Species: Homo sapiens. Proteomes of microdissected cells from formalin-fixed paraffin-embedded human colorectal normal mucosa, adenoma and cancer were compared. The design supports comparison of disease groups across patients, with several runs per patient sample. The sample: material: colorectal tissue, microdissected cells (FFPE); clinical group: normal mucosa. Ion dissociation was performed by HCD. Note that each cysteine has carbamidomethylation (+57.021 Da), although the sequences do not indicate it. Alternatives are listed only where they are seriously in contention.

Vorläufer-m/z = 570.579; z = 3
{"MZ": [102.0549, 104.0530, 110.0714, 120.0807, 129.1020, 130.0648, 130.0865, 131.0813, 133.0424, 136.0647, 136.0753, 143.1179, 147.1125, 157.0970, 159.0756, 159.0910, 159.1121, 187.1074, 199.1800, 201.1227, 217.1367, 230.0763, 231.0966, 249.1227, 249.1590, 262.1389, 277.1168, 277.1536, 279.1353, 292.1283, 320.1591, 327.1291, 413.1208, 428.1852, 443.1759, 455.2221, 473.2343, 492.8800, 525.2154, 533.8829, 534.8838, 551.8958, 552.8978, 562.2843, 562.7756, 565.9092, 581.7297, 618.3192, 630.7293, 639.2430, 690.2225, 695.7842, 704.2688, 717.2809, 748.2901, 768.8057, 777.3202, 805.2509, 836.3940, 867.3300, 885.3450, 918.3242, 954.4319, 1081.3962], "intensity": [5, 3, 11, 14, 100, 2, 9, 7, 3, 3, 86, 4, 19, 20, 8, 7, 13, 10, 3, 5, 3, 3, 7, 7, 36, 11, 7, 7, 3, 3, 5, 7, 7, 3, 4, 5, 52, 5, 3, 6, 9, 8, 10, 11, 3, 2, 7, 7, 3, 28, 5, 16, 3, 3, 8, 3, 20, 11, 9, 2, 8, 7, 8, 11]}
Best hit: GVYIDNYHCDPNDK
Certainty: 0.99
Next best: n/a
Formula: C73H104N20O26S; Matched intensity: 67%; Bond coverage: 9 of 13; Protein: Mucin-2 (MUC2, Q02817); Organism: Homo sapiens; Order not shown by the fragments: G1-V2, N6-Y7, C9-D10, P11-N12
Assigned peaks: y1 = 147.1125; y2 = 262.1389; y4 = 473.2343; y6 = 748.2901; y7 = 885.3450; y7^2+ = 443.1759; y9^2+ = 581.7297; y10^2+ = 639.2430; y11^2+ = 695.7842; y12^2+ = 777.3202; b2 = 157.0970; b3 = 320.1591; y1-17 = 130.0865; y4-18 = 455.2221; y7-18 = 867.3300; y10-17^2+ = 630.7293; y12-17^2+ = 768.8057; a2 = 129.1020; int. DN = 230.0763; int. YI-28 = 249.1590; int. YI = 277.1536; int. DPN = 327.1291; int. HCD = 413.1208; Imm-H = 110.0714; Imm-C(cam) = 133.0424; Imm-Y = 136.0753